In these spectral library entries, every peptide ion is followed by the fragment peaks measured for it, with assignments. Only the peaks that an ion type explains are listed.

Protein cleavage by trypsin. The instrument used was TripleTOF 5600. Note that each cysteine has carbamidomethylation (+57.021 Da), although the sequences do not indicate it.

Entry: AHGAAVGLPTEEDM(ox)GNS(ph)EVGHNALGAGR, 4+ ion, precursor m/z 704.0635
209.103  131 = b2
266.126  175 = b3
337.160  139 = b4
360.200  285 = y4
398.218  74 = y8^2+
436.228  94 = HNAL internal
473.292  145 = y5
476.262  116 = y10^2+
507.269  117 = b6
536.293  102 = a7
544.315  161 = y6
546.274  102 = b7-H2O
564.286  871 = b7
649.374  230 = a8
658.357  306 = y7
659.372  102 = b8-H2O
677.370  999 = b8
709.810  110 = y14^2+
778.397  58 = y8-NH3
795.421  138 = y8
852.438  452 = y9
857.465  58 = b10-H2O
951.507  146 = y10
1069.435  38 = b21-H2O^2+
1080.572  50 = y11
1149.561  117 = y12-H3PO4
1407.115  146 = prec^2+
1920.788  73 = y18-H2O
2039.823  190 = y19
2136.865  991 = y20
Confidence in the match: highly likely, 90%
Close rivals: AHGAAVGLPT(ph)EEDM(ox)GNSEVGHNALGAGR [less likely, 5%]

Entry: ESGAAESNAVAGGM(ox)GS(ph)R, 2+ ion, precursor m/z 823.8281
216.098  10 = SGA internal
256.092  19 = b3-H2O
274.105  14 = b3
301.158  19 = y3-H3PO4
327.128  91 = b4-H2O
345.141  25 = b4
388.180  14 = a5
398.167  58 = b5-H2O
399.139  18 = y3
416.179  46 = b5
505.225  16 = y5-H3PO4
527.209  61 = b6-H2O
545.218  31 = b6
546.177  13 = y4
562.240  77 = y6-H3PO4
596.222  17 = y6-CH4SO
603.198  39 = y5
614.243  22 = b7-H2O
632.252  13 = b7
633.275  120 = y7-H3PO4
660.219  149 = y6
667.254  21 = y7-CH4SO
731.256  243 = y7
732.346  48 = y8-H3PO4
766.324  35 = y8-CH4SO
799.325  86 = b9-H2O
800.305  35 = b9-NH3
803.391  30 = y9-H3PO4
817.334  49 = b9
830.319  107 = y8
898.390  68 = b10-H2O
901.361  46 = y9
916.399  106 = b10
917.424  12 = y10-H3PO4
969.425  17 = b11-H2O
987.436  49 = b11
1004.452  61 = y11-H3PO4
1015.406  40 = y10
1044.455  10 = b12
1102.436  97 = y11
1133.491  38 = y12-H3PO4
1204.529  30 = y13-H3PO4
1213.471  24 = y12-H2O
1231.488  50 = y12
1302.513  45 = y13
1646.651  999 = prec
Confidence in the match: almost certain, 99%

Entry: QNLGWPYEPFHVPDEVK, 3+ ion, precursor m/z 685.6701
147.112  113 = y1
159.093  113 = imm. W
225.098  225 = b2-H2O
237.137  135 = HV internal
243.110  113 = b2
339.168  158 = b3-NH3
356.188  113 = b3
357.219  136 = y3-H2O
396.188  297 = b4-NH3
534.284  113 = y9^2+
581.283  225 = b5-H2O
582.277  332 = b5-NH3
587.307  606 = y5
823.439  208 = y7
842.399  162 = b7-NH3
850.410  225 = y14^2+
906.956  68 = y15^2+
970.503  123 = y8
1067.557  374 = y9
1359.643  68 = y11
1456.700  999 = y12
Confidence in the match: almost certain, 99%